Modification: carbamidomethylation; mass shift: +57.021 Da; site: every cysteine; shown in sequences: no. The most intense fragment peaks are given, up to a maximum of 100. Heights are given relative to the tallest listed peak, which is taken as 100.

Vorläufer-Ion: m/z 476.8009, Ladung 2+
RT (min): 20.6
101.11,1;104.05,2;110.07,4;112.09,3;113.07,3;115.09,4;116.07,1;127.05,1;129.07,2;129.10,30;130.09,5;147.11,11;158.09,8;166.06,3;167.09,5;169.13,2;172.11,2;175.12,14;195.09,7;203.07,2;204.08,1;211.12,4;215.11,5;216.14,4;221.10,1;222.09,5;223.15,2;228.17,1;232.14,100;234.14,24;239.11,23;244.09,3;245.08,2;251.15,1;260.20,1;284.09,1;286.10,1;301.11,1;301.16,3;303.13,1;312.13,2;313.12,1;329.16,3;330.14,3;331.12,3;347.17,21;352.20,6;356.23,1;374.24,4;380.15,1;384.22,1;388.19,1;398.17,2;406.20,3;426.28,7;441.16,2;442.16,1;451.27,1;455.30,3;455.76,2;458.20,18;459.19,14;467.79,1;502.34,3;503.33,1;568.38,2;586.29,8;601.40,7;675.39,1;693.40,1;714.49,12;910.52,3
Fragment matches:
* 147.11 = y1
* 260.20 = y2
* 374.24 = y3
* 502.34 = y4
* 601.40 = y5
* 714.49 = y6
* 426.28 = y7(2+)
* 239.11 = b2
* 352.20 = b3
* 451.27 = b4
* 129.10 = y1-H2O
* 130.09 = y1-NH3
* 356.23 = y3-H2O
* 221.10 = b2-H2O
* 675.39 = b6-H2O
* 211.12 = a2
* 467.79 = prec-H2O(2+)
* 455.30 = int(IVKN)
* 101.11 = imm(K)
* 110.07 = imm(H)
Sequence: THIVKNLK
Confidence: 99%
Error: +0.7 ppm
Share of listed intensity explained: 29%
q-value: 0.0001
Order not fixed by the main ion series: none

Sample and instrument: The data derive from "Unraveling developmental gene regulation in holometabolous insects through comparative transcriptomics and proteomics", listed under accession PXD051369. Organism(s): Bombyx mori. Conditions of this sample: material: whole animal; time: egg, freshly laid (white); stage: egg. enzyme=trypsin. The instrument was Orbitrap Exploris 480, and the fragmentation method was HCD.